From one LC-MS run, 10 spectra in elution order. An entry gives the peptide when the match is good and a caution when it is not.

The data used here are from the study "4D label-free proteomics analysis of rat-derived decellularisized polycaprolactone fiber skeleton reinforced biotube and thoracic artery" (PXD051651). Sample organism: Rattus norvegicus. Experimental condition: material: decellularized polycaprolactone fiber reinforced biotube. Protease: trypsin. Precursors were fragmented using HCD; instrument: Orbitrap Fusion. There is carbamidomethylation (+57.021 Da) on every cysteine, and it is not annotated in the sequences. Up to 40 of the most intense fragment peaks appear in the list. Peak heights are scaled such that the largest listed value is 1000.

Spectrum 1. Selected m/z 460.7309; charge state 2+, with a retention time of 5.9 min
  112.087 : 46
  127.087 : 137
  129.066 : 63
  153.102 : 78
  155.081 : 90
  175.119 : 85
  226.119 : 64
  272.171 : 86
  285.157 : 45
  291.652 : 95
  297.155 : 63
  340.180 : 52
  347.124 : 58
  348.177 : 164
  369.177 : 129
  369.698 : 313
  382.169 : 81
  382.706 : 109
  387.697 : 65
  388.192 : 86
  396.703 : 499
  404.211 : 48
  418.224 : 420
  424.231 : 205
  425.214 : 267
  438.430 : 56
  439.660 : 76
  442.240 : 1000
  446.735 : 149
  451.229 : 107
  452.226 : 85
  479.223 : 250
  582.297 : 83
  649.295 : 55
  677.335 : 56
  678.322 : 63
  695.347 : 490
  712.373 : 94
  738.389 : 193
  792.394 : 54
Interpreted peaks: imm. R-NH3 112.087; y1 175.119; b2 226.119; y2 272.171; y7++ 348.177; y8-H2O++ 387.697; y8-NH3++ 388.192; y8++ 396.703; b7 649.295; y7-H2O 677.335; y7-NH3 678.322; y7 695.347; y8 792.394
Proposed peptides: {"QPT(-h2o)GPEGPR": "toss-up", "QPTGPE(-h2o)GPR": "long shot"}
Precursor neutral mass: 919.447 Da

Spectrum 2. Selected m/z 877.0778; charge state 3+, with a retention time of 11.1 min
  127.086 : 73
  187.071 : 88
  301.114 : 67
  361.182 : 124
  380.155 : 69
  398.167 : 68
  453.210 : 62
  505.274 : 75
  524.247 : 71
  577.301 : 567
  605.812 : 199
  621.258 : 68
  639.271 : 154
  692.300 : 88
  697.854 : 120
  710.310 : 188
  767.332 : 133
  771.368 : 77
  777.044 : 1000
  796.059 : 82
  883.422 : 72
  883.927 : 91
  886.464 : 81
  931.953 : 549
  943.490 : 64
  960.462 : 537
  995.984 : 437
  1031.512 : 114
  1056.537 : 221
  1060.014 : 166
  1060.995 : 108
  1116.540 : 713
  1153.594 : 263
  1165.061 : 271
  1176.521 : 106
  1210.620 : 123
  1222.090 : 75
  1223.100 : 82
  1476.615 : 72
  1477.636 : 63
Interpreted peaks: b2 187.071; b4 301.114; y3 361.182; b5-H2O 380.155; b5 398.167; y11++ 577.301; y12++ 605.812; b8-H2O 621.258; b8 639.271; b9-H2O 692.300; y14++ 697.854; b9 710.310; b10 767.332; y19++ 883.422; y19++ 13C 883.927; y8 886.464; y20++ 931.953; y9 943.490; y21++ 960.462; y22++ 995.984; y23++ 1031.512; y10 1056.537; y24++ 1060.014; y25++ 1116.540; y11 1153.594; y26++ 1165.061; y12 1210.620; y28++ 1222.090; b19 1476.615
Proposed peptides: {"GEGGPP(ox)GAAGPP(ox)GGSGP(ox)AGPP(ox)GP(ox)QGVKGER": "likely"}
Precursor neutral mass: 2628.212 Da

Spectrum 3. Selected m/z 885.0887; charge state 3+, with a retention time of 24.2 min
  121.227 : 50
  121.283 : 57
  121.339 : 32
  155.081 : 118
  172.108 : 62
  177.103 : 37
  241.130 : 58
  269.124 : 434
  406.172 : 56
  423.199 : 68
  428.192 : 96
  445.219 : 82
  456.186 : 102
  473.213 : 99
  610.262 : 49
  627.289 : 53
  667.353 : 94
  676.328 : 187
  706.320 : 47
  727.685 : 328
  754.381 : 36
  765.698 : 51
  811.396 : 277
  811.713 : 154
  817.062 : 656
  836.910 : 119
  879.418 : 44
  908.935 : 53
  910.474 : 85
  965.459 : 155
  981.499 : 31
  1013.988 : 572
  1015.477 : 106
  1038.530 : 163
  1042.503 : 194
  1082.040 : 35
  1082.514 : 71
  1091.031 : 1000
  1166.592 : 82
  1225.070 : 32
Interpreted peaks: internal-PG 155.081; a2 177.103; internal-PGN 269.124; internal-PGNPG 423.199; a5 445.219; b5-NH3 456.186; b5 473.213; b7-NH3 610.262; b7 627.289; y7 667.353; b8-H2O 706.320; y8 754.381; y9 811.396; y28+++ 817.062; y19++ 836.910; precursor-NH3+++ 879.418; y21++ 908.935; y10 910.474; y22++ 965.459; y11 981.499; y23++ 1013.988; y12 1038.530; y24++ 1042.503; y25-NH3++ 1082.514; y25++ 1091.031; y13 1166.592; y28++ 1225.070
Proposed peptides: {"GFPGNPGPP(ox)GSP(ox)GAAGHQGAVGSP(ox)GPAGPR": "long shot"}
Precursor neutral mass: 2652.244 Da

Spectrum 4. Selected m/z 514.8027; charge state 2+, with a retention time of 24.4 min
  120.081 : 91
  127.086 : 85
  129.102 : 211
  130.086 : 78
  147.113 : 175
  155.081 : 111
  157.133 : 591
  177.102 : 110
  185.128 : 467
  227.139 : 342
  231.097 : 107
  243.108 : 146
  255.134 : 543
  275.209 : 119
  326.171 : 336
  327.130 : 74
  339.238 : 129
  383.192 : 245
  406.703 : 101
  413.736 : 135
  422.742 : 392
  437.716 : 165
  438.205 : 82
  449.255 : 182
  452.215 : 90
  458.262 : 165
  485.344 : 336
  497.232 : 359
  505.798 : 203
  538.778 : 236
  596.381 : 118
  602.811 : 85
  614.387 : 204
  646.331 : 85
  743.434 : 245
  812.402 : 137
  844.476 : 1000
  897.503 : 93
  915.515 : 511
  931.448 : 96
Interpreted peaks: y1-H2O 129.102; y1-NH3 130.086; y1 147.113; a2 157.133; b2 185.128; internal-TE 231.097; y2 275.209; internal-PIK 339.238; y7-H2O++ 413.736; y7++ 422.742; y8-H2O++ 449.255; y8++ 458.262; y4 485.344; precursor-H2O++ 505.798; y5-H2O 596.381; y5 614.387; y6 743.434; y7 844.476; y8-H2O 897.503; y8 915.515
Proposed peptides: {"LATEEPIKK": "near certain"}
Mass error: -0.5 ppm | Precursor neutral mass: 1027.591 Da | Termini: one end was not made by the enzyme

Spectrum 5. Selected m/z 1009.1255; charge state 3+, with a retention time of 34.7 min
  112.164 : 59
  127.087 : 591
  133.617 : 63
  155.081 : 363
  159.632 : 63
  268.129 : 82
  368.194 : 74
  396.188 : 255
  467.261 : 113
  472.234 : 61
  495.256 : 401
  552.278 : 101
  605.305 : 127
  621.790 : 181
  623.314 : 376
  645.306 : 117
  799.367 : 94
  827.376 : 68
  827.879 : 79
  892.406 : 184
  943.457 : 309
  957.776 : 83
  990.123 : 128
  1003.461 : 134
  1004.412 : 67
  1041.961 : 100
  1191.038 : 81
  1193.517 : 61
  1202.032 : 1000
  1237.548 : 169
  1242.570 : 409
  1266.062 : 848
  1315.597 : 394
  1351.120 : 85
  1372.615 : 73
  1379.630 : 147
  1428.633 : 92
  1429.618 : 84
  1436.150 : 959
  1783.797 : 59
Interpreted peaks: nothing assigned
Proposed peptides: no peptide assigned
Precursor neutral mass: 3024.355 Da

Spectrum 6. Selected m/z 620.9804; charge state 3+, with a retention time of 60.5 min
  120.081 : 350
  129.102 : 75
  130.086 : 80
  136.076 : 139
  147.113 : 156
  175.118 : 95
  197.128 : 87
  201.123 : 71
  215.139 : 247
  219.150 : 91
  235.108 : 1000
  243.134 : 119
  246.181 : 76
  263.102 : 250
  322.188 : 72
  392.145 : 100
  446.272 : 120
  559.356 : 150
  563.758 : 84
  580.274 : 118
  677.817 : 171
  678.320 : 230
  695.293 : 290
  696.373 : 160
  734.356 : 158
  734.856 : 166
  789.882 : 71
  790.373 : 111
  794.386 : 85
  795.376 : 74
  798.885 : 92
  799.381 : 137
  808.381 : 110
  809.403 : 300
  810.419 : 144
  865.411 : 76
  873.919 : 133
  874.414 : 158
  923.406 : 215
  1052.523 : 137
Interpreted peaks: imm. F 120.081; y1 175.118; a2 215.139; b2 243.134; y2 322.188; y4 580.274; y5 695.293; b6 696.373; y6-H2O 790.373; y6 808.381; y13++ 809.403; y14-NH3++ 865.411; y14++ 873.919; y14++ 13C 874.414; y7 923.406; b9 1052.523
Proposed peptides: {"LEARPELQDLDEEFR with an M+1 precursor": "very likely"}
Precursor neutral mass: 1859.919 Da (M+1 peak)

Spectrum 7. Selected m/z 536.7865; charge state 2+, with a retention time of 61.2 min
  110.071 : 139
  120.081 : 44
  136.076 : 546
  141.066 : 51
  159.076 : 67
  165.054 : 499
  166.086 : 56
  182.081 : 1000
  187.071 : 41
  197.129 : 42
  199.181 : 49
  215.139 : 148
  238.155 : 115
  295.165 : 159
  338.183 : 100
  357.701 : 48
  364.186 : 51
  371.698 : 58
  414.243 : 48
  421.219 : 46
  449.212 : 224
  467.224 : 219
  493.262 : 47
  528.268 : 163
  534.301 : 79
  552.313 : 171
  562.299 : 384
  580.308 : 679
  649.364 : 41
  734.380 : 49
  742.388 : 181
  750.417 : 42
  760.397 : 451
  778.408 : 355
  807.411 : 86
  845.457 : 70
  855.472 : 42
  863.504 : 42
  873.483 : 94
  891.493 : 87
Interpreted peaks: imm. H 110.071; imm. Y 136.076; y1 182.081; a2 215.139; y2 295.165; internal-LSH 338.183; b4-H2O 449.212; b4 467.224; y4 493.262; a5 552.313; b5-H2O 562.299; b5 580.308; a7 750.417; b7-H2O 760.397; b7 778.408; b8-H2O 873.483; b8 891.493
Proposed peptides: {"ELSHLPTLY": "near certain"}
Mass error: -1.5 ppm | Precursor neutral mass: 1071.558 Da | Termini: one end was not made by the enzyme

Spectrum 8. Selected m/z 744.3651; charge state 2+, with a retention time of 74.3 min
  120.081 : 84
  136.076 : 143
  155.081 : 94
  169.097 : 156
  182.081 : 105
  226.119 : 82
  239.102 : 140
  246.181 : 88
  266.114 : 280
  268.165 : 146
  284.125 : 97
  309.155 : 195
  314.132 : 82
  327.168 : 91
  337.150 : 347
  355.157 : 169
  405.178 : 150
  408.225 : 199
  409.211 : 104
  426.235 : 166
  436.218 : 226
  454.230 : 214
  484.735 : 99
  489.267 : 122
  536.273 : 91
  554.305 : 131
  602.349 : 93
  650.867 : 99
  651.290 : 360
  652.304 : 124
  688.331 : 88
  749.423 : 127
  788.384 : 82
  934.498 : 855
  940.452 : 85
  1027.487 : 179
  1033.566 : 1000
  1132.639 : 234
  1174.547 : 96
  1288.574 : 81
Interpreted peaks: imm. Y 136.076; y1 182.081; y2 239.102; internal-PES 314.132; b4-H2O 405.178; b5 536.273; y6 651.290; b9 934.498
Proposed peptides: {"SYTAISTIPESVGY": "likely"}
Precursor neutral mass: 1486.716 Da

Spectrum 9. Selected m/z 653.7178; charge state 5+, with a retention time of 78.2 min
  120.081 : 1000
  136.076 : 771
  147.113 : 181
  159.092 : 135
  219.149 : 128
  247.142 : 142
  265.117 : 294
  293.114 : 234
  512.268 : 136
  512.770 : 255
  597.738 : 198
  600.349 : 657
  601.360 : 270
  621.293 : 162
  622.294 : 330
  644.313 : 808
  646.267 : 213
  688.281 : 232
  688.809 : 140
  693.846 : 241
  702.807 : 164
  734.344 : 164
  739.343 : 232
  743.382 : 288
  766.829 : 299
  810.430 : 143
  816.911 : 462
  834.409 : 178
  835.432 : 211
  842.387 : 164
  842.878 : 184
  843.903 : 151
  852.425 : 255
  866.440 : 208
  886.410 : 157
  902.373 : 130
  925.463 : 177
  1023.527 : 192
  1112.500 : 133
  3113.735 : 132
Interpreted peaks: imm. F 120.081; imm. Y 136.076; y1 147.113; imm. W 159.092; internal-VF-CO 219.149; internal-VF 247.142; a2 265.117; b2 293.114; b9++ 597.738; y5 600.349; y11++ 644.313; b10++ 646.267; internal-PHSHND 688.281; y12++ 693.846; b11++ 702.807; y13++ 743.382; b12++ 766.829; y14++ 816.911; y15++ 866.440
Proposed peptides: {"YEADEWDREPLQVFVVPHSHNDPGWLK with an M+1 precursor": "very likely"}
Precursor neutral mass: 3263.553 Da (M+1 peak)

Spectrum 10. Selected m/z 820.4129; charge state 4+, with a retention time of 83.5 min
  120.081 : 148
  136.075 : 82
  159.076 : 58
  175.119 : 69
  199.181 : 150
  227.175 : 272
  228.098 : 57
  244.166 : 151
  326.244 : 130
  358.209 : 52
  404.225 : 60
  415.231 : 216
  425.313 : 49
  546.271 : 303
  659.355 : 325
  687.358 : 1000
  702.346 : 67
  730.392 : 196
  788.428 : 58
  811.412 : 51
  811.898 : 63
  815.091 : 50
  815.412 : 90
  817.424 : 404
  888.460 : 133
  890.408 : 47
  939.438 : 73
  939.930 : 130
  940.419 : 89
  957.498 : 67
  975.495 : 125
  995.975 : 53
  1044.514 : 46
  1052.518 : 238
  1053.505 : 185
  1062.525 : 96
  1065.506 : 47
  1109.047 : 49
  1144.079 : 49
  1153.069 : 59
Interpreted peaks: imm. F 120.081; imm. Y 136.075; internal-SA 159.076; a2 199.181; b2 227.175; y2 244.166; b3 326.244; y3 358.209; y4 415.231; b4 425.313; y5 546.271; y6 659.355; y7 730.392; y8 817.424; y9 888.460; y10 975.495; y11-H2O 1044.514; b17++ 1052.518; y11 1062.525; b18++ 1109.047
Proposed peptides: {"LLVVYP(ox)WTQRYFDSFGDLSSASAIMGNPK": "toss-up", "LLVVYPW(ox)TQRYFDSFGDLSSASAIMGNPK": "long shot"}
Precursor neutral mass: 3277.622 Da